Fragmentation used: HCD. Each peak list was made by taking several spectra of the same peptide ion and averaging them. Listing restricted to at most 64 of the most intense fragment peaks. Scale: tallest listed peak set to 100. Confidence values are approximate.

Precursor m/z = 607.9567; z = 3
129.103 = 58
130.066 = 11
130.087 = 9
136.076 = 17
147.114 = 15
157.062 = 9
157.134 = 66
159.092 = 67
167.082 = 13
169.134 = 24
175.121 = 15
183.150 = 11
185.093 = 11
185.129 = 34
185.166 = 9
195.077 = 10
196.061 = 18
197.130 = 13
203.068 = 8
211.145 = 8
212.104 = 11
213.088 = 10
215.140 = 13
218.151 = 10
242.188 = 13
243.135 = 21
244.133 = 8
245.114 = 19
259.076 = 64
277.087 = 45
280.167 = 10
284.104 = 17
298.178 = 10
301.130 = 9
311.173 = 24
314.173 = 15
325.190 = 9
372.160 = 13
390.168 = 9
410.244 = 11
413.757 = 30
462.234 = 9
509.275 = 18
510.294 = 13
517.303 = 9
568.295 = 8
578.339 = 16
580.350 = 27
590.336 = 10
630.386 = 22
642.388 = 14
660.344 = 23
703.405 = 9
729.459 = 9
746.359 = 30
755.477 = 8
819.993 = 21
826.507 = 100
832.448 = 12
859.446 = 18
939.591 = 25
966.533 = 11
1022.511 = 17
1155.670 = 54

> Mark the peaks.
136.08 is Imm-Y | 159.09 is Imm-W | 175.12 is y1 | 203.07 is b2 | 462.23 is y4 | 568.30 is y9 2+ | 660.34 is y11 2+ | 746.36 is y6 | 859.45 is y7 | 1022.51 is y8

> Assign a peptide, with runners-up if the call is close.
SDWNPSLYLHFSAER (99%)

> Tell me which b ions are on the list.
b2.

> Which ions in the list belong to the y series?
y1, y4, y6, y7, y8, y9 and y11.

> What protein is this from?
Trans-aconitate 2-methyltransferase (tam, P76145), residues 2 to 16.